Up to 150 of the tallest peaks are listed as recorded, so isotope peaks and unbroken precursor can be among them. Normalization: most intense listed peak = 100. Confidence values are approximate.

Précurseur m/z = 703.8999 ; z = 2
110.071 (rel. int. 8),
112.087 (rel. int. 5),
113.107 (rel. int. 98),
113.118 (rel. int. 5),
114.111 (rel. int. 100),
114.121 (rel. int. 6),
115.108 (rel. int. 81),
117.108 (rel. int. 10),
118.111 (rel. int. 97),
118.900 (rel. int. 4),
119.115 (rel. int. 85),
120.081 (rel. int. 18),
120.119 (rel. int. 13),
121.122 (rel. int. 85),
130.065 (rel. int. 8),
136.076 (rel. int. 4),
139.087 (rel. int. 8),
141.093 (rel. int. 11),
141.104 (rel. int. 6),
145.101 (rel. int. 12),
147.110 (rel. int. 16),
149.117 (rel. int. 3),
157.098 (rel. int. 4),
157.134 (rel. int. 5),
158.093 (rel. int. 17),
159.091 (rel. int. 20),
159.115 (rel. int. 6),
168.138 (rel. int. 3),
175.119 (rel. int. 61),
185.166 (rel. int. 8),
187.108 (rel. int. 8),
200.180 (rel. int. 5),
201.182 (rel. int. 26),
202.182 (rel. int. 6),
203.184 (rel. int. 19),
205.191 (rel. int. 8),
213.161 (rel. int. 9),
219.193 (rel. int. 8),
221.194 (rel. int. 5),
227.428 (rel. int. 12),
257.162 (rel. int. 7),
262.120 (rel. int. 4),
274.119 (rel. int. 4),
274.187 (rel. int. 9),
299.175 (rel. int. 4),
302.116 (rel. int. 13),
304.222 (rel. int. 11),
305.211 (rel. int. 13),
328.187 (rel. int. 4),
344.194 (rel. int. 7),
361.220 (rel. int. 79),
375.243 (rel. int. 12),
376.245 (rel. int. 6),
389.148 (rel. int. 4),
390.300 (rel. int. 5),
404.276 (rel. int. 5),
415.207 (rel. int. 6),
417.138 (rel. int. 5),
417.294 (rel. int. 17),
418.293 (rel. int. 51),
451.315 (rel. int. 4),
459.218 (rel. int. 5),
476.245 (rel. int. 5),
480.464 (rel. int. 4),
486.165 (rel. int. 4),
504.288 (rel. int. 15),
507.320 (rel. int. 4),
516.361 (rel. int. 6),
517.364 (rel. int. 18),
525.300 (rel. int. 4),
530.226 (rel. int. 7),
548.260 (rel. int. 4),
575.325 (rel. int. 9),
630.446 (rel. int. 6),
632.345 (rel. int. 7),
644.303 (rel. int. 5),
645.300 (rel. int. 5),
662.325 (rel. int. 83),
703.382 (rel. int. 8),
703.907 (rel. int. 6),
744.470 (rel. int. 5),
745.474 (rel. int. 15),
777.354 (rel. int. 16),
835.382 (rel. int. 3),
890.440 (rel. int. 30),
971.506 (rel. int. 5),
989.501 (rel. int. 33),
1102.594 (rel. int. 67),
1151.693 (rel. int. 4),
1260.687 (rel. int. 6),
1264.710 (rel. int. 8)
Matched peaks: 175.119 = y1 +R, 274.187 = y2 +V, 361.220 = y3 +S, 476.245 = y4 +D, 662.325 = y5 +W, 777.354 = y6 +D, 890.440 = y7 +L, 989.501 = y8 +V, 418.293 = b1 +(itraq8)-L, 517.364 = b2 +V, 630.446 = b3 +L, 745.474 = b4 +D, 158.093 = y1-NH3, 257.162 = y2-NH3, 344.194 = y3-NH3, 459.218 = y4-NH3, 971.506 = y8-H2O, 390.300 = a1, 185.166 = int. VL-CO, 187.108 = int. SV, 213.161 = int. VL, 328.187 = int. VLD, 389.148 = int. WDS, 417.138 = int. DWD, 530.226 = int. LDWD, 112.087 = immonium R-NH3, 159.091 = immonium W, 305.211 = intact tag, 113.107 = reporter ion, 113.118 = reporter ion, 114.111 = reporter ion, 114.121 = reporter ion, 115.108 = reporter ion, 117.108 = reporter ion, 118.111 = reporter ion, 119.115 = reporter ion, 120.119 = reporter ion, 121.122 = reporter ion
Plausible peptides:
* (itraq8)-LVLDWDSVR - near certain, 99%
Calculated monoisotopic mass: 1405.7872 Da | Precursor mass error: -1.4 ppm | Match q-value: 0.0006 | Organism: Capra hircus | Neutral mass: 1405.785 Da | Order not shown by the fragments: none

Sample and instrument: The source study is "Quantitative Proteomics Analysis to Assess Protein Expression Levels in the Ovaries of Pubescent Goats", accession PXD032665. The sample derives from Capra hircus. The protease here was trypsin. MS instrument: Q Exactive HF.